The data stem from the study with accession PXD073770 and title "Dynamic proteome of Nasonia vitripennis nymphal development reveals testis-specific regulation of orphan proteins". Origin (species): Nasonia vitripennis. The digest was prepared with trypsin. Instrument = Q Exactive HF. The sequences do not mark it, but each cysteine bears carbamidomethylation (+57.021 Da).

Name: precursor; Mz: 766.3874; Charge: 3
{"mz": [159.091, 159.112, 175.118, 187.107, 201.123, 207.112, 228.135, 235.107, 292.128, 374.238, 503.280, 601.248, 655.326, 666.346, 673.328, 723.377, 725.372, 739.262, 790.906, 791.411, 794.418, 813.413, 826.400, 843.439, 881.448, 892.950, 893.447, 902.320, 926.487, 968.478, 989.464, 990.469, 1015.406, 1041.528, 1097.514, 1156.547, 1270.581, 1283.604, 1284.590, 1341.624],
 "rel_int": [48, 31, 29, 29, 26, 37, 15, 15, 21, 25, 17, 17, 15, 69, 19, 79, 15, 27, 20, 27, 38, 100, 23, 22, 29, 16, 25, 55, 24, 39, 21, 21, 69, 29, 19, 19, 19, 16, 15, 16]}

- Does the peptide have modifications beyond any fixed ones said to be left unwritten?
  No, there is none to report.

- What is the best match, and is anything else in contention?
  1) SVVCNLLGLANDDIFYENLK, 99%

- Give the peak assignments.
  {"159.112": "a2", "187.107": "b2", "374.238": "y3", "503.280": "y4", "655.326": "b6-H2O", "666.346": "y5", "673.328": "b6", "813.413": "y6", "826.400": "b8-NH3", "843.439": "b8", "926.487": "y7", "1041.528": "y8", "1156.547": "y9", "1270.581": "y10", "1341.624": "y11"}

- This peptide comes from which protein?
  Alpha-aminoadipic semialdehyde synthase, mitochondrial (A0A515I574), residues 799 to 818 (not unique: other genes encoding it, 2).